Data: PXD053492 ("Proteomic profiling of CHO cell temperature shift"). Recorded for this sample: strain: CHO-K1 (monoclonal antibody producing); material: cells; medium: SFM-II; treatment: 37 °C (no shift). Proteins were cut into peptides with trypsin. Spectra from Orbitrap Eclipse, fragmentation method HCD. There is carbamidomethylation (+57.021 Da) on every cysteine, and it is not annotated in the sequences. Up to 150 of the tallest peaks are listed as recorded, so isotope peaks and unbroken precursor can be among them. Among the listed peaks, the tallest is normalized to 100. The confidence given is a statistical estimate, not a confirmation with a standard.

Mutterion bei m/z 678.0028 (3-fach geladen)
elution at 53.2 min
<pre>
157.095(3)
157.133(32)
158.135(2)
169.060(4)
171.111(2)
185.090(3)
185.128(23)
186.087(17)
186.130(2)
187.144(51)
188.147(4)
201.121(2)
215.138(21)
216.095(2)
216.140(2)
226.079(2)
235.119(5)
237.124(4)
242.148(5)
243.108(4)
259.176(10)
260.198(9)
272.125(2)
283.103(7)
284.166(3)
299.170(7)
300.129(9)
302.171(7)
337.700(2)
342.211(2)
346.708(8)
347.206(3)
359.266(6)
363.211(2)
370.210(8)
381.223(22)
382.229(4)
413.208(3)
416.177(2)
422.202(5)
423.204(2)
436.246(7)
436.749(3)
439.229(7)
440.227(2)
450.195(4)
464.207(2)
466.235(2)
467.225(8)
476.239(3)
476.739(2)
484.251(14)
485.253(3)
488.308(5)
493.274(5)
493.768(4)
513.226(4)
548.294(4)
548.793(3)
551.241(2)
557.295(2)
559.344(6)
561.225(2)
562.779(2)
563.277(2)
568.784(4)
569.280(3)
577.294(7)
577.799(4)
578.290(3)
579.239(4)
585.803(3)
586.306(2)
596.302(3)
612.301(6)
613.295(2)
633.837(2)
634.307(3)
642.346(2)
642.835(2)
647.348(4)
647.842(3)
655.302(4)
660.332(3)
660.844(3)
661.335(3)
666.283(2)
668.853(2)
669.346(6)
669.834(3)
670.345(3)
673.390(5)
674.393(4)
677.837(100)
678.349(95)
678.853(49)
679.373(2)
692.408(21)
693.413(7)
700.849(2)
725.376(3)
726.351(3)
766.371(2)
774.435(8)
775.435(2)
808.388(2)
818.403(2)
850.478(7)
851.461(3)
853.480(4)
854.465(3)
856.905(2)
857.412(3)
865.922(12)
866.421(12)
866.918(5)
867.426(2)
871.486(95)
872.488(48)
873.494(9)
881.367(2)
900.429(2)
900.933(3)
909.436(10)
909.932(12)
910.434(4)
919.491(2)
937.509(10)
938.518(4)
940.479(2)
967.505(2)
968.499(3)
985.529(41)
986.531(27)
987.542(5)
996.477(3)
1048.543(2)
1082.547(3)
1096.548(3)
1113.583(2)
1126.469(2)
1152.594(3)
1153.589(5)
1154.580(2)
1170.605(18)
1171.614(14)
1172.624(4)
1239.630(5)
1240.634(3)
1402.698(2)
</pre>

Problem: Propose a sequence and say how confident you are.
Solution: TLSPSSGYSSQSGTPTLPHK
ID confidence: almost certain, 99%
Could also be: -

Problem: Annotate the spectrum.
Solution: 187.144 is a2+, 381.223 is y3+, 215.138 is b2+, 692.408 is y6+, 909.932 is y18++ isotope, 865.922 is y17++, 866.421 is y17++ isotope, 909.436 is y18++, 937.509 is y9+, 346.708 is y6++, 693.413 is y6+ isotope, 850.478 is y8+, 302.171 is b3+, 612.301 is b7-H2O+, 866.918 is y17++ 2nd isotope, 1239.630 is y12+, 1153.589 is y11+ isotope, 188.147 is a2+ isotope, 910.434 is y18++ 2nd isotope, 938.518 is y9+ isotope, 382.229 is y3+ isotope, 579.239 is int PSSGYS, 1152.594 is y11+, 900.933 is y18-H2O++ isotope, 347.206 is y6++ isotope, 857.412 is y17-NH3++, 1240.634 is y12+ isotope, 900.429 is y18-H2O++, 363.211 is y3-H2O+, 272.125 is int SPS, 867.426 is y17++ 3rd isotope, 1402.698 is y13+, 919.491 is y9-H2O+, 216.140 is b2+ isotope, 808.388 is y16-H2O++, 1048.543 is y10-NH3+, 337.700 is y6-H2O++

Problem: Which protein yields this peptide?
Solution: Uncharacterized protein KIAA1522 homolog isoform X2 (Kiaa1522, A0A9J7FCF9), residues 574 to 593 (other genes whose proteins hold it: 4).

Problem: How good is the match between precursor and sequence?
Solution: With a calculated m/z of 678.0042, the error comes to -2.1 ppm.

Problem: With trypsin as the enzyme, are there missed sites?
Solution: None.

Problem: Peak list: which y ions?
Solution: y3, y6, y8, y9, y11, y12, y13, y17 and y18.